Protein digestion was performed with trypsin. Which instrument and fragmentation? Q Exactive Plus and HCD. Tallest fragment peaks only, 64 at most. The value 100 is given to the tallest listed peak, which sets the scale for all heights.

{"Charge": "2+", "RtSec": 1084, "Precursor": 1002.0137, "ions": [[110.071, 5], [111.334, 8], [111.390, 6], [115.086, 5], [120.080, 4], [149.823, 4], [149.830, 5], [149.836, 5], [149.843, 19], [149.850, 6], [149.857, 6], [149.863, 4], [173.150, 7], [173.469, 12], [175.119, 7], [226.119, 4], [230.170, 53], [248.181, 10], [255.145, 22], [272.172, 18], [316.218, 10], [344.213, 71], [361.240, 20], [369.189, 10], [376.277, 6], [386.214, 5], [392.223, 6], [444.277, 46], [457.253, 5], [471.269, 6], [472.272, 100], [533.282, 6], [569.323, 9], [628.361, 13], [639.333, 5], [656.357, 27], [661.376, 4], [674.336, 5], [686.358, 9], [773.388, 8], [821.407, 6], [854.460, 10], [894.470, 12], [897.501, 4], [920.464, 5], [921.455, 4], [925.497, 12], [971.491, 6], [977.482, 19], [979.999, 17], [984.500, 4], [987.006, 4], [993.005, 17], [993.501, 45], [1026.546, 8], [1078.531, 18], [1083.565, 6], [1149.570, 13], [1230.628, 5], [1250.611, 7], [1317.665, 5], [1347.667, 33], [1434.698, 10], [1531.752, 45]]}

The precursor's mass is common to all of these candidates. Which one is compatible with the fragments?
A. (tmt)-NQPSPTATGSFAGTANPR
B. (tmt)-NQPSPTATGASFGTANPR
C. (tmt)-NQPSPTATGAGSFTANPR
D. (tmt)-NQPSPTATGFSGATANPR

Answer: D, (tmt)-NQPSPTATGFSGATANPR. b and y ions matched to peaks: 23 for A, 21 for B, 21 for C and 25 for D.

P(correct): 0.99
Assigned peaks:
175.119 y1
272.172 y2
386.214 y3
457.253 y4
686.358 y7
773.388 y8
920.464 y9
977.482 y10
1078.531 y11
1149.570 y12
1250.611 y13
1347.667 y14
674.336 y14(2+)
1434.698 y15
1531.752 y16
344.213 b1
472.272 b2
569.323 b3
656.357 b4
854.460 b6
925.497 b7
1026.546 b8
1083.565 b9
1230.628 b10
1317.665 b11
255.145 y2-NH3
369.189 y3-NH3
821.407 y17-H2O(2+)
639.333 b4-NH3
316.218 a1
444.277 a2
628.361 a4
897.501 a7
993.005 precursor-H2O(2+)
993.501 precursor-NH3(2+)
226.119 int QP
120.080 immonium F
230.170 intact tag